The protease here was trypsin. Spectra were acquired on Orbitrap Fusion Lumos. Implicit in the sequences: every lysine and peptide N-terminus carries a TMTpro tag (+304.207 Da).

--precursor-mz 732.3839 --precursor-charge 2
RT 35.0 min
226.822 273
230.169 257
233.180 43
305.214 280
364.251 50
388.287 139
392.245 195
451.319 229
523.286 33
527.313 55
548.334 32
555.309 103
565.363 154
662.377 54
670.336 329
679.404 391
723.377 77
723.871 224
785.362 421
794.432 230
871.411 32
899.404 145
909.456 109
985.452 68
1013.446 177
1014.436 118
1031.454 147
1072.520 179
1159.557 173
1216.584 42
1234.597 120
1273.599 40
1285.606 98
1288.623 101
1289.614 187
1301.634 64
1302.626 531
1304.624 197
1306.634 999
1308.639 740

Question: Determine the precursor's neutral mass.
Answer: Evaluating 2 × (m/z − 1.00728) gives 1462.753 Da.

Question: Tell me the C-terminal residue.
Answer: Lysine, K.

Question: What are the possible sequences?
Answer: {"SYDDNNK": "99%"}

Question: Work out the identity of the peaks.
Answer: tag ion 305.214, a1 364.251, b1 392.245, y1 451.319, a2 527.313, y2-NH3 548.334, b2 555.309, y2 565.363, y3-NH3 662.377, b3 670.336, y3 679.404, parent-H2O^2 723.377, parent-NH3^2 723.871, b4 785.362, y4 794.432, a5 871.411, b5 899.404, y5 909.456, a6 985.452, b6 1013.446, y6 1072.520

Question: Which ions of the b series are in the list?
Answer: b1, b2, b3, b4, b5 and b6.

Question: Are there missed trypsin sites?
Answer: None were missed.